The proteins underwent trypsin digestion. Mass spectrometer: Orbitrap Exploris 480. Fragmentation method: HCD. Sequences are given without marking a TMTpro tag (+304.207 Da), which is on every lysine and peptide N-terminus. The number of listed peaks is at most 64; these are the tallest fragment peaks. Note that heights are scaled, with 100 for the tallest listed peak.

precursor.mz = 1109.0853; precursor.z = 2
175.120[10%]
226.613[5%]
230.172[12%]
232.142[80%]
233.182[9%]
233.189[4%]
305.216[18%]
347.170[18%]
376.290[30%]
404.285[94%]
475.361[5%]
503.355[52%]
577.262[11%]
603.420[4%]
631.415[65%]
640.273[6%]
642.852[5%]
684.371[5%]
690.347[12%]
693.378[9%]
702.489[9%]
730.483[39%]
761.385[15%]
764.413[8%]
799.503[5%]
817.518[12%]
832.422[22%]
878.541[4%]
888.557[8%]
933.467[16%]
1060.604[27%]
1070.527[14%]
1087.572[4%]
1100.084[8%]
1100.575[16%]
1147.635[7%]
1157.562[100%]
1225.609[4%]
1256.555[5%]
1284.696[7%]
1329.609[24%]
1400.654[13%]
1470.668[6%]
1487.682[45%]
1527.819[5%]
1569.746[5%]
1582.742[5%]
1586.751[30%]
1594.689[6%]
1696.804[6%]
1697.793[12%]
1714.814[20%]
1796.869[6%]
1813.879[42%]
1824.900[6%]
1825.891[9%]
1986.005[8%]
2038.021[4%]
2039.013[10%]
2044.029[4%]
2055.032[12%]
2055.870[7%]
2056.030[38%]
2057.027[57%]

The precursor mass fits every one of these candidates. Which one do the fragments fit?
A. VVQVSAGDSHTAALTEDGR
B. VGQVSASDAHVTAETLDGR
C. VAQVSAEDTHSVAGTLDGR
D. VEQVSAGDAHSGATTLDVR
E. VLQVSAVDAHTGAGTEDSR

Choice A, VVQVSAGDSHTAALTEDGR. A count of matched b and y ions gives 29 for A, 10 for B, 6 for C, 3 for D and 3 for E.

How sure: confident
Fragment matches:
1157.562 → y11
404.285 → b1
232.142 → y2
631.415 → b3
503.355 → b2
1487.682 → y15
1813.879 → y18
730.483 → b4
376.290 → a1
1586.751 → y16
1060.604 → b8
1329.609 → y13
832.422 → y8
1714.814 → y17
305.216 → cleaved tag
347.170 → y3
1100.575 → p-NH3++
933.467 → y9
761.385 → y7
1070.527 → y10
1400.654 → y14
817.518 → b5
690.347 → y6
1697.793 → y17-NH3
577.262 → y5
175.120 → y1
702.489 → a4
693.378 → b11++
1100.084 → p-H2O++
888.557 → b6
764.413 → b13++
1284.696 → b10
1147.635 → b9
1696.804 → y17-H2O
1796.869 → y18-NH3
1470.668 → y15-NH3
475.361 → a2
799.503 → b5-H2O
642.852 → b10++
1527.819 → b13
684.371 → b11-H2O++
603.420 → a3